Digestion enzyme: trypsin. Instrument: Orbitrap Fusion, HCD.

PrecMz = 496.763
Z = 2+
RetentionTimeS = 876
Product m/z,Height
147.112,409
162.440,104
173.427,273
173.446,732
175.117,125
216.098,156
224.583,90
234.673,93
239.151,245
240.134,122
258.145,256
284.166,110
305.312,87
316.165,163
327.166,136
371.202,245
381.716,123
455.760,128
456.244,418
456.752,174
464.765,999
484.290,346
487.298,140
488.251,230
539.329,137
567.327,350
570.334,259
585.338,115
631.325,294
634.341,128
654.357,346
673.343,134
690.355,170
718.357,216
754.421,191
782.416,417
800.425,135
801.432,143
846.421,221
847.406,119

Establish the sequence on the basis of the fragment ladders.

The precursor appears at m/z 496.763 with charge 2+; its neutral mass is 991.511 Da.

The b-ion series, read from the N-terminus, with a start of 1.007 (one proton):
b 371.202: +370.195 = a stretch that the mass alone does not identify
b 484.290: +113.088 = L/I
b 631.325: +147.035 = M(+15.99)
b 718.357: +87.032 = S
b 846.421: +128.064 = Q
Interval from the last b ion to the full peptide (MH+ less H2O): 128.09 = K

So far the sequence reads (370.195 Da)LM[+15.9949]SQK, with masses in place of the unread parts. Read L as L or I.

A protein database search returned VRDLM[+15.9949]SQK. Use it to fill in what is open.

370.195: VRD, 370.196 by calculation
Its calculated mass is 991.512 Da, and the precursor gives 991.511.

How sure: 98%
Marked peaks:
147.112,y1
239.151,b2-17
258.145,y2-17
316.165,b5^2
371.202,b3
464.765,prec-64^2
484.290,b4
488.251,prec-17^2
567.327,b5-64
631.325,b5
654.357,b6-64
718.357,b6
782.416,b7-64
846.421,b7